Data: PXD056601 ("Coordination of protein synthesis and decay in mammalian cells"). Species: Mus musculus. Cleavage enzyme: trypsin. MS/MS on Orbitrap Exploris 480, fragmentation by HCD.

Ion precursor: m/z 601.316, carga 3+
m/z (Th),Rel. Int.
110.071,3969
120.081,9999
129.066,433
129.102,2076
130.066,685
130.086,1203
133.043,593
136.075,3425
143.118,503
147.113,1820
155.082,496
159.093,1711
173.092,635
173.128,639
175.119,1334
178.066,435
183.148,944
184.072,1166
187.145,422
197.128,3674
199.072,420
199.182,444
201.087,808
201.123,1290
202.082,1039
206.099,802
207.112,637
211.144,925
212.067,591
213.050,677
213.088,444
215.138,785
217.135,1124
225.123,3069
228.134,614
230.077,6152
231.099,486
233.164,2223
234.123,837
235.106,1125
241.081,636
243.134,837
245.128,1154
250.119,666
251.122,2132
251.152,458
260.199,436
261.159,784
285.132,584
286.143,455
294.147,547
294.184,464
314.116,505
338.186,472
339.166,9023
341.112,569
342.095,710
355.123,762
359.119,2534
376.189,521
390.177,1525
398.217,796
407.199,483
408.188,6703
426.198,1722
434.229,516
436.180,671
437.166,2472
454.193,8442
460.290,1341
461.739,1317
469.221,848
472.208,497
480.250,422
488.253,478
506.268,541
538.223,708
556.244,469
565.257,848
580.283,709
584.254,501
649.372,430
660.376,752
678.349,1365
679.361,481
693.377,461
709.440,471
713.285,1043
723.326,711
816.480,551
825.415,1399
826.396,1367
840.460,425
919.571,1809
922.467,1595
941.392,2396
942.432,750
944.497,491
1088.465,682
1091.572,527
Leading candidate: EALFHLFSLTHVMEK, probability 0.90
Modified residues: none
Theoretical neutral mass: 1800.9233 Da
Bonds covered: 6 of 14
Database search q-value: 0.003
Protein: Protein zyg-11 homolog B (Zyg11b, Q3UFS0)
Location: 343-357
Protein's organism: Mus musculus
Precursor neutral mass: 1800.926 Da
Order taken from the database: E1-A2, L3-L6, S8-H11, M13-E14
Marked peaks: 110.071 is imm(H); 120.081 is imm(F); 129.102 is y1-H2O; 130.066 is y2-NH3^2+; 130.086 is y1-NH3; 147.113 is y1; 173.092 is a2; 201.087 is b2; 245.128 is y4-NH3^2+; 390.177 is y3-NH3; 407.199 is y3; 488.253 is y4-H2O; 506.268 is y4; 580.283 is b5-H2O; 693.377 is b6-H2O; 840.460 is b7-H2O; 944.497 is y8; 1091.572 is y9